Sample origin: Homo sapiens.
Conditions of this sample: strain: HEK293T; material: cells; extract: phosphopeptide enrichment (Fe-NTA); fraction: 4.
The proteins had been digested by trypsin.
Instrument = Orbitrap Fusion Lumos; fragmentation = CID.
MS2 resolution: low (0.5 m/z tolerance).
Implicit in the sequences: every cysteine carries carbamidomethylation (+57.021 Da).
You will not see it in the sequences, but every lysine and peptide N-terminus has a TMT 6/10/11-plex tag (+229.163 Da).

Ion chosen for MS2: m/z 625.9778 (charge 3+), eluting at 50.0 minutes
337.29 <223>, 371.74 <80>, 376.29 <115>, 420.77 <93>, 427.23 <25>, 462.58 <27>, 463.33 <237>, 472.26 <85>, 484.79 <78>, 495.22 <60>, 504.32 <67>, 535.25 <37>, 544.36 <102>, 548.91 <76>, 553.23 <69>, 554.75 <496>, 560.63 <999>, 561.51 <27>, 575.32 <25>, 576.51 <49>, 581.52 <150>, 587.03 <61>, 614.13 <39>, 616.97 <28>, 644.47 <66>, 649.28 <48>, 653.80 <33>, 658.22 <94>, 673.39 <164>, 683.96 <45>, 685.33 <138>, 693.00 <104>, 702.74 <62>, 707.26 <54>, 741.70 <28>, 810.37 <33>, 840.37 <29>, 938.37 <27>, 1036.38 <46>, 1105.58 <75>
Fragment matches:
463.33: y2
337.29: y4++
673.39: y4
376.29: y1
658.22: b10-H3PO4++
420.77: y5++
472.26: b2
371.74: y5-H3PO4++
484.79: y6++
1105.58: b8-H3PO4
553.23: b8-H3PO4++
702.74: y10++
707.26: b10++
576.51: y3
1036.38: b7
535.25: y7++
653.80: y10-H3PO4++
810.37: b6-H3PO4
840.37: y5
Best match: EIPS[Phospho]ATQS[Phospho]PISK 80%; else EIPSAT[Phospho]QS[Phospho]PISK 15%
Species: Homo sapiens